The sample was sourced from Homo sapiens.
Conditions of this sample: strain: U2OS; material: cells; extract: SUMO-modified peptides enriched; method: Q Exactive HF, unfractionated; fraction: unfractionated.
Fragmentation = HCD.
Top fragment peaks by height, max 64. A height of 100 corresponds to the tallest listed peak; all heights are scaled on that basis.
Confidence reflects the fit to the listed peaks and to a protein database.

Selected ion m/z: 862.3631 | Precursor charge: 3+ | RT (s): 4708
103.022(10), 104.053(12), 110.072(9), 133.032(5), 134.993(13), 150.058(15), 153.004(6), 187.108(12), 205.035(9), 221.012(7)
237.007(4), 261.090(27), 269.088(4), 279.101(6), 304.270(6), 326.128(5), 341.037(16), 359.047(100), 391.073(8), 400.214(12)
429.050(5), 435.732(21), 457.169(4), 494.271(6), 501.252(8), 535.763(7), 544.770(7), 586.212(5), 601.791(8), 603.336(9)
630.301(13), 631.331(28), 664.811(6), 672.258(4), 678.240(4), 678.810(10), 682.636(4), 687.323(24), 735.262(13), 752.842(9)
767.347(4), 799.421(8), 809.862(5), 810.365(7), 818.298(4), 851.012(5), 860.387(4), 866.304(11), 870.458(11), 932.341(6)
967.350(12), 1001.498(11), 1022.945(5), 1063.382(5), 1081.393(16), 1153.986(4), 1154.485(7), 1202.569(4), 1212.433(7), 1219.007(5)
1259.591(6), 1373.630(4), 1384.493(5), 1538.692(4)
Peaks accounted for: 150.06 y(1) +M; 279.10 y(2) +E; 678.24 y(5) +HMM; 735.26 y(6) +G; 866.30 y(7) +M; 967.35 y(8) +T; 1081.39 y(9) +N; 1212.43 y(10) +M; 494.27 b(5); 631.33 b(6) +H; 799.42 b(8) +PA; 400.21 b(8) 2+; 870.46 b(9) +A; 435.73 b(9) 2+; 1001.50 b(10) +M; 501.25 b(10) 2+; 544.77 b(11) 2+ +S; 1202.57 b(12) +N; 601.79 b(12) 2+; 1259.59 b(13) +G; 630.30 b(13) 2+; 1373.63 b(14) +N; 687.32 b(14) 2+; 752.84 b(15) 2+ +M; 809.86 b(16) 2+ +N; 860.39 b(17) 2+ +T; 1022.95 b(20) 2+ +MGH; 1153.99 b(22) 2+ +MM; 261.09 y(2)-H2O; 1063.38 y(9)-H2O; 535.76 b(11)-H2O 2+; 678.81 b(14)-NH3 2+; 603.34 a(6); 326.13 int. MGH; 457.17 int. MGHM; 104.05 Imm-M; 110.07 Imm-H; 810.37 b(16) 2+ isotope; 1154.49 b(22) 2+ isotope
Candidates, best first:
#1 AALTHHPAAMSNGNMNTMGHMMEM (confidence 0.99)
Monoisotopic mass: 2584.0572 Da | Intensity explained: 60% | Bonds covered: 17 of 23 | Taxon: Homo sapiens | Observed mass: 2584.067 Da